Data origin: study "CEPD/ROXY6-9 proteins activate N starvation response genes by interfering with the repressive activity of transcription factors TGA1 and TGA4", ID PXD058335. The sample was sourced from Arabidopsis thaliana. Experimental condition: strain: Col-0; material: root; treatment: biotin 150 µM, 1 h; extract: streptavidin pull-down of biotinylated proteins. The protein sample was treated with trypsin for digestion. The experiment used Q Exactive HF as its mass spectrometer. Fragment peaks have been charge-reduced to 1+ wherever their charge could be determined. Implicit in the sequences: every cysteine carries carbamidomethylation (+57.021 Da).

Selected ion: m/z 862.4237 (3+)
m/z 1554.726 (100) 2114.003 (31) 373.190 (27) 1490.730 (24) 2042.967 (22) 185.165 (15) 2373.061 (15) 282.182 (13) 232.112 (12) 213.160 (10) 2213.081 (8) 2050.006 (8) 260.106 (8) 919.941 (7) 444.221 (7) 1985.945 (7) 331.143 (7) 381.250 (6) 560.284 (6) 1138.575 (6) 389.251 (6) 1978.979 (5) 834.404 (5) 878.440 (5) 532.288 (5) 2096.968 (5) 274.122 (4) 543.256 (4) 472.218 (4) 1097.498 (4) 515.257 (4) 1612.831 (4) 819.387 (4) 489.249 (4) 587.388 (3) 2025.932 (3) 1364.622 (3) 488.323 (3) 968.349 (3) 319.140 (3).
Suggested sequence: VLCVAGFGNLPGDM[Oxidation]AFW[Dioxidation]DVVNKK
Certainty: moderate, 75%
Close rivals: VLCVAGFGNLP[Oxidation]GDMAFW[Dioxidation]DVVNKK [very low, 10%]; something unlisted [very low, 15%]
Positional isomers that this scan does not fully resolve.
Neutral mass: 2584.249 Da
Peak assignments for the first candidate: 389.251 [y3], 488.323 [y4], 587.388 [y5], 1554.726 [y13], 834.404 [y14++], 919.941 [y16++], 1985.945 [y17], 2042.967 [y18], 2114.003 [y19], 2213.081 [y20], 213.160 [b2], 373.190 [b3], 1490.730 [y13-CH4SO], 1978.979 [y18-CH4SO], 2025.932 [y18-NH3], 2050.006 [y19-CH4SO], 2096.968 [y19-NH3], 185.165 [a2], 232.112 [int. CV-CO], 260.106 [int. CV], 274.122 [int. LC], 319.140 [int. FGN], 331.143 [int. CVA]